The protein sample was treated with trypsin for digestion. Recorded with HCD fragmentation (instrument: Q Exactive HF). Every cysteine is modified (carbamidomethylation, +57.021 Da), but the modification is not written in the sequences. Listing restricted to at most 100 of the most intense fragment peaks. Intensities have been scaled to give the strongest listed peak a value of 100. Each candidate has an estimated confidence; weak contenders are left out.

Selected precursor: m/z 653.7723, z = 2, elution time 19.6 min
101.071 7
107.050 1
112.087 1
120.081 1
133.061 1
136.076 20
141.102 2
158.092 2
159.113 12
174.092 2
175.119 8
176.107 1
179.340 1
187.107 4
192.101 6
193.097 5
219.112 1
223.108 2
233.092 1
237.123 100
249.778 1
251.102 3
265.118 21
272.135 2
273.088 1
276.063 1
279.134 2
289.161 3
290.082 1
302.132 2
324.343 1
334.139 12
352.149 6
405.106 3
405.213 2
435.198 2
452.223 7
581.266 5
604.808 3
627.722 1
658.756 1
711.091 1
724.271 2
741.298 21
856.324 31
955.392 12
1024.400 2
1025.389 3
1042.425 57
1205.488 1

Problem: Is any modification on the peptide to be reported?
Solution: None.

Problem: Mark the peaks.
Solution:
175.119,y(1)
289.161,y(2)
452.223,y(3)
581.266,y(4)
741.298,y(5)
856.324,y(6)
955.392,y(7)
1042.425,y(8)
1205.488,y(9)
265.118,b(2)
352.149,b(3)
158.092,y(1)-NH3
272.135,y(2)-NH3
435.198,y(3)-NH3
724.271,y(5)-NH3
1025.389,y(8)-NH3
334.139,b(3)-H2O
237.123,a(2)
159.113,internal SV-CO
187.107,internal SV
223.108,internal YS-CO
233.092,internal YS-H2O
251.102,internal YS
276.063,internal DC
290.082,internal CE
302.132,internal SVD
405.106,internal DCE
112.087,Imm-R-NH3
136.076,Imm-Y

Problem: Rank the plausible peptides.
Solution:
#1 TYSVDCEYNR | secure

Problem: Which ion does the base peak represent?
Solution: It is a(2) at m/z 237.123: the first 2 residues (TY), charge 1+, minus CO.

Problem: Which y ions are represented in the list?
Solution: y1, y2, y3, y4, y5, y6, y7, y8 and y9.